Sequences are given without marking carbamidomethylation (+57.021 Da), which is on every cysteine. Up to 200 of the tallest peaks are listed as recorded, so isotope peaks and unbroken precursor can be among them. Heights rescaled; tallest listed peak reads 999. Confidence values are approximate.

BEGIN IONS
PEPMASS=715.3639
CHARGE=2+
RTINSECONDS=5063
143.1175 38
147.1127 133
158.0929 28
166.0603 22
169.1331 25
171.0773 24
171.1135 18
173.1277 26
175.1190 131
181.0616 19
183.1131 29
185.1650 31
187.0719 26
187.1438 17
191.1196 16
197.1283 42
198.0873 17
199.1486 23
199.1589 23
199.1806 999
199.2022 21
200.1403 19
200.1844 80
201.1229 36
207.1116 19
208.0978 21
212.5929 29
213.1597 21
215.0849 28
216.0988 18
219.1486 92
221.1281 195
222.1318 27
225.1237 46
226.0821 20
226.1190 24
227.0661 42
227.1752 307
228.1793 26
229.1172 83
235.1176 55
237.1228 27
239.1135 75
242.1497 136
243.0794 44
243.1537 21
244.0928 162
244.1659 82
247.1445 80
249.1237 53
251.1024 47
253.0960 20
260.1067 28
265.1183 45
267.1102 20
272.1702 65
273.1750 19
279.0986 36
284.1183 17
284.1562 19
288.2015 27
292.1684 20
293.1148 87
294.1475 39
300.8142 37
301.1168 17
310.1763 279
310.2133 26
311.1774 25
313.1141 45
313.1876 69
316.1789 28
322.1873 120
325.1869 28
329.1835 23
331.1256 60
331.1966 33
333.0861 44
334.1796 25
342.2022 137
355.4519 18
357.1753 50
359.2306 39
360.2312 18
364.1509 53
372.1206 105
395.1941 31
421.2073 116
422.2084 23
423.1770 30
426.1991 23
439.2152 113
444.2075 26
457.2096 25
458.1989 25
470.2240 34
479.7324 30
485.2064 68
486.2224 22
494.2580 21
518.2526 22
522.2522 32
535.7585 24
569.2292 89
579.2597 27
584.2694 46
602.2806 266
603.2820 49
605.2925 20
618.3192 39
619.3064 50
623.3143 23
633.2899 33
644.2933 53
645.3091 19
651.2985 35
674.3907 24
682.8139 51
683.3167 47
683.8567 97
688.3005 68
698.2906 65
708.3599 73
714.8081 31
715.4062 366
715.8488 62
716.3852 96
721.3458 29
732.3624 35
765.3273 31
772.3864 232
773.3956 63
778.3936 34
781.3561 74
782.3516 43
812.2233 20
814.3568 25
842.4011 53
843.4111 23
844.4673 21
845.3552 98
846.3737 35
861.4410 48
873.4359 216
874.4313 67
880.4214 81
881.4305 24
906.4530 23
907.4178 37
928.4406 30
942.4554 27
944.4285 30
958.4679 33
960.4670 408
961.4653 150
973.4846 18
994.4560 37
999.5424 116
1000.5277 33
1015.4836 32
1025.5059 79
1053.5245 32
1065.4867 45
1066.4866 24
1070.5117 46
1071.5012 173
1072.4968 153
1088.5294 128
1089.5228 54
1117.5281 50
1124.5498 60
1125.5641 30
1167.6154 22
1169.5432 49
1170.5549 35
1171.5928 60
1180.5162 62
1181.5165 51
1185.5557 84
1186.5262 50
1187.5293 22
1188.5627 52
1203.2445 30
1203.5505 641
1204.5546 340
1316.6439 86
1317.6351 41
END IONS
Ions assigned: 147.11 (y1+), 310.18 (y2+), 439.22 (y3+), 602.28 (y4+), 772.39 (y6+), 873.44 (y7+), 960.47 (y8+), 1088.53 (y9+), 1203.55 (y10+), 1316.64 (y11+), 227.18 (b2+), 342.20 (b3+), 421.21 (y3-H2O+), 584.27 (y4-H2O+), 942.46 (y8-H2O+), 1070.51 (y9-H2O+), 1071.50 (y9-NH3+), 535.76 (y9-H2O++), 1186.53 (y10-NH3+), 199.18 (a2+), 143.12 (GL-CO internal), 171.11 (GL internal), 198.09 (QS-H2O internal), 201.12 (LD-CO internal), 216.10 (QS internal), 229.12 (LD internal), 244.09 (DQ internal), 265.12 (YE-CO internal), 293.11 (YE internal), 313.11 (DQS-H2O internal), 331.13 (DQS internal), 357.18 (LDQ internal), 444.21 (LDQS internal), 200.18 (a2+ iso1), 228.18 (b2+ iso1), 311.18 (y2+ iso1), 422.21 (y3-H2O+ iso1), 603.28 (y4+ iso1), 773.40 (y6+ iso1), 874.43 (y7+ iso1), 961.47 (y8+ iso1), 1072.50 (y9-NH3+ iso1), 1187.53 (y10-NH3+ iso1), 1204.55 (y10+ iso1)
Peptide: LLDQSTGLYEYK [99%]
Molecular formula: C65H100N14O22
Error: -0.3 ppm
Matched intensity: 49%
Backbone bonds with an ion: 10 of 11
Protein: Phosphatidylcholine transfer protein (Pctp, P53809)
Location: 44-55
Taxon: Rattus norvegicus
Residues the ladder does not order: G7-L8

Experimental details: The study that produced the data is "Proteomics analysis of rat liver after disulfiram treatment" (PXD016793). The specimen is from Rattus norvegicus. Recorded for this sample: strain: Sprague-Dawley; material: liver; treatment: none (standard diet alone); dose: 0 mg/kg body weight; medium: standard diet; time: 12 weeks. Digestion enzyme: trypsin. Instrument used: Q Exactive. Fragmentation used: HCD.